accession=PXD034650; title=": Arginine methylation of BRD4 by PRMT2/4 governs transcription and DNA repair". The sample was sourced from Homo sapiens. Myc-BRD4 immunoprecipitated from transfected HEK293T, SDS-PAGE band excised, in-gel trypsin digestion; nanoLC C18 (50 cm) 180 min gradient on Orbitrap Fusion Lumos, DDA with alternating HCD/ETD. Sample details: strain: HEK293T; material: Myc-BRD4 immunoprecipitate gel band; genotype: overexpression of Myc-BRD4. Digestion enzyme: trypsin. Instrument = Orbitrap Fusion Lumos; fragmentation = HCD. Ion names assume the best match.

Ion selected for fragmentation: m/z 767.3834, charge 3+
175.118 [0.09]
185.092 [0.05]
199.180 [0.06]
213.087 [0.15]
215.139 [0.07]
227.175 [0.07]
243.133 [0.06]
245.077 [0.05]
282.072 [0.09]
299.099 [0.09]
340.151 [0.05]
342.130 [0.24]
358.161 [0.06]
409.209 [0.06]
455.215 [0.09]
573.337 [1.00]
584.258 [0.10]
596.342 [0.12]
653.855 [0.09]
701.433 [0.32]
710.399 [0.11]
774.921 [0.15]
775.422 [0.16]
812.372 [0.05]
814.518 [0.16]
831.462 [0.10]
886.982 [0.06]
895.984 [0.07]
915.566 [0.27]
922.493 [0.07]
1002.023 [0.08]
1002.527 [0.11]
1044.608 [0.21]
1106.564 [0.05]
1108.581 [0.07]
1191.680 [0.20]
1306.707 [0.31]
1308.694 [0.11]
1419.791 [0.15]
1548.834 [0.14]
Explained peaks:
- y1 +R, 175.118
- y5, 573.337
- y6 +K, 701.433
- y7 +L, 814.518
- y8 +T, 915.566
- y9 +E, 1044.608
- y10 +F, 1191.680
- y10^2+, 596.342
- y11 +D, 1306.707
- y11^2+, 653.855
- y12 +I, 1419.791
- y12^2+, 710.399
- y13 +E, 1548.834
- y13^2+, 774.921
- y14^2+ +I, 831.462
- y15^2+ +E, 895.984
- y17^2+ +PD, 1002.023
- y15-H2O^2+, 886.982
- int(PS), 185.092
- int(PD), 213.087
- int(TL), 215.139
- int(EI), 243.133
- int(DE), 245.077
- int(DEI-H2O), 340.151
- int(PDE), 342.130
- int(DEI), 358.161
- int(PDEI), 455.215
- int(PDEIE), 584.258
- y13^2+ M+1, 775.422
- y17^2+ M+1, 1002.527
Sequences that fit:
  NS[Dehydrated]NPDEIEIDFETLKPSTLR | 0.55
  NSNPD[Dehydrated]EIEIDFETLKPSTLR | 0.20
  NSNPDE[Dehydrated]IEIDFETLKPSTLR | 0.05
Protein match: Bromodomain-containing protein 4 (BRD4, O60885) | Position in protein: 646-665